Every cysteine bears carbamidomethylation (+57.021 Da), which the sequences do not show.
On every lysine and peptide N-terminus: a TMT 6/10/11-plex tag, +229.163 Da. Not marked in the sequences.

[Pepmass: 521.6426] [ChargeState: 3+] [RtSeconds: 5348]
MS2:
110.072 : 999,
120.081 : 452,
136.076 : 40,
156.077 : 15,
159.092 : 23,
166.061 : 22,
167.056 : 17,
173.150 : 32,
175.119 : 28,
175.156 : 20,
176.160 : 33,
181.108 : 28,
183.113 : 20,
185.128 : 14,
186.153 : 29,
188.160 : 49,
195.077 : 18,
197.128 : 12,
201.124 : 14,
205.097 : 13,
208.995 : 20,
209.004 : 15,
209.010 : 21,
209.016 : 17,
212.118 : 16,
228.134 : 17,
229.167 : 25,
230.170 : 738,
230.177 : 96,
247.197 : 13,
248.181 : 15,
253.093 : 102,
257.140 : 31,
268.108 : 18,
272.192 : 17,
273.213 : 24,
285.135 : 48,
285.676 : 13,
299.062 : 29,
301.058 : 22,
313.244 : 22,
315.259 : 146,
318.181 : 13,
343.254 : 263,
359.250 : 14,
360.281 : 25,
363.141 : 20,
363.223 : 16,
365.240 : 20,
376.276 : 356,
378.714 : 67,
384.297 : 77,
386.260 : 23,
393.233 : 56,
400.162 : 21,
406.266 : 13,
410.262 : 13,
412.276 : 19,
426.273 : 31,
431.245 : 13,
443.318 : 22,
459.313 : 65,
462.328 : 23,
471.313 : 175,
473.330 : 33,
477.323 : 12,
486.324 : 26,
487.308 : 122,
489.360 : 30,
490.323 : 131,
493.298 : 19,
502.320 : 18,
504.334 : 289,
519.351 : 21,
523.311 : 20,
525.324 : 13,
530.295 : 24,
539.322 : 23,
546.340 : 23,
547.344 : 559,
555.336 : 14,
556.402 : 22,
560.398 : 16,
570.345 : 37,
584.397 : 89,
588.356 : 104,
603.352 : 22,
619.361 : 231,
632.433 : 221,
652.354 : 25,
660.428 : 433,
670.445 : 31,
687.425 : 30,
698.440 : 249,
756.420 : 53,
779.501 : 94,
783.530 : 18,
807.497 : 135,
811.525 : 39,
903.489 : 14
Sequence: IFGLFHDQK - firm, 99%
Molecular formula: C69[13C]8H117N15[15N]2O17 | Error: +2.4 ppm | Share of listed intensity explained: 71% | Backbone bonds with an ion: 8 of 8 | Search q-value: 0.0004 | Source protein: Guanylyl cyclase C (GUCY2C, P25092) | Residues: 748-756 | Organism: Homo sapiens | Residues whose order the peaks leave open: none
Peak labels: 110.072 is imm H; 120.081 is imm F; 205.097 is int(FG); 230.170 is intact tag; 253.093 is int(HD); 257.140 is int(FH-CO); 285.135 is int(FH); 315.259 is a1; 318.181 is int(FGL); 343.254 is b1; 359.250 is y1-NH3; 376.276 is y1; 378.714 is y4^2; 400.162 is int(FHD); 462.328 is a2; 486.324 is y2-H2O; 487.308 is y2-NH3; 490.323 is b2; 504.334 is y2; 519.351 is a3; 530.295 is b7^2; 547.344 is b3; 619.361 is y3; 632.433 is a4; 660.428 is b4; 756.420 is y4; 779.501 is a5; 807.497 is b5; 903.489 is y5

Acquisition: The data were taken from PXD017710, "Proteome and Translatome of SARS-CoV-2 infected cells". Sample organism: Homo sapiens. Recorded for this sample: run type: fraction series; material: cells; fraction: 7. Protease: trypsin. The instrument was Q Exactive HF, and the fragmentation method was HCD.